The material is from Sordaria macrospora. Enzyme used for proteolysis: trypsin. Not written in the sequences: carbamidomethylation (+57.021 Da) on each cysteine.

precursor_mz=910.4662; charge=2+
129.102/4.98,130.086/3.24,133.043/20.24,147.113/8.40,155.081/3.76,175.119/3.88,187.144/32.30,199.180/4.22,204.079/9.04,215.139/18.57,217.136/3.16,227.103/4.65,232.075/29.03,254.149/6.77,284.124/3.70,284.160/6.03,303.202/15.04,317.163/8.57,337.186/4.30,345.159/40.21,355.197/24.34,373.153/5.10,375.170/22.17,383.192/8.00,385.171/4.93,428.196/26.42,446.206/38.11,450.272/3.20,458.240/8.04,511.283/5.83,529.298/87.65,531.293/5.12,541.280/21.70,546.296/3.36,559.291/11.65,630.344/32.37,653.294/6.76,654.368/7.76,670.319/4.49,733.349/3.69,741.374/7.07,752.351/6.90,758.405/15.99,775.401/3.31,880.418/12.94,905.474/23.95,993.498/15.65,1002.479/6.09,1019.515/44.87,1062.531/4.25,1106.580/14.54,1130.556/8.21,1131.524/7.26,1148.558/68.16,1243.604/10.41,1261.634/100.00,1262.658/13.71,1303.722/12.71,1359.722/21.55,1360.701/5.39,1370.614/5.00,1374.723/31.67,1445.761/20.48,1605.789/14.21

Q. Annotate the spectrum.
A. 147.113 [y1 +K]; 303.202 [y3 +GV]; 529.298 [y5 +PE]; 630.344 [y6 +T]; 758.405 [y7 +Q]; 905.474 [y8 +F]; 1019.515 [y9 +N]; 1148.558 [y10 +E]; 1261.634 [y11 +L]; 1374.723 [y12 +I]; 1445.761 [y13 +A]; 1605.789 [y14 +C]; 215.139 [b2 +TI]; 375.170 [b3 +C]; 446.206 [b4 +A]; 559.291 [b5 +I]; 1062.531 [b9]; 129.102 [y1-18]; 130.086 [y1-17]; 511.283 [y5-18]; 741.374 [y7-17]; 1002.479 [y9-17]; 1130.556 [y10-18]; 1131.524 [y10-17]; 428.196 [b4-18]; 541.280 [b5-18]; 654.368 [b6-18]; 187.144 [a2]; 531.293 [a5]; 204.079 [internal CA-28]; 227.103 [internal PE]; 232.075 [internal CA]; 284.124 [internal PEG]; 345.159 [internal ICA]; 383.192 [internal PEGV]; 385.171 [internal TPEG]; 458.240 [internal ICAI]; 133.043 [imm. C(cam)]

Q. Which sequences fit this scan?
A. TICAILENFQTPEGVK, very strong
Probably co-isolated: KSEVFSTFSDNQPGVLIQVYEGER, charge 3, m/z 910.45; its peaks: 175.119 [y1]; 880.418 [y7]; 993.498 [y8]; 1106.580 [y9]; 1359.722 [y12]; 1370.614 [b12]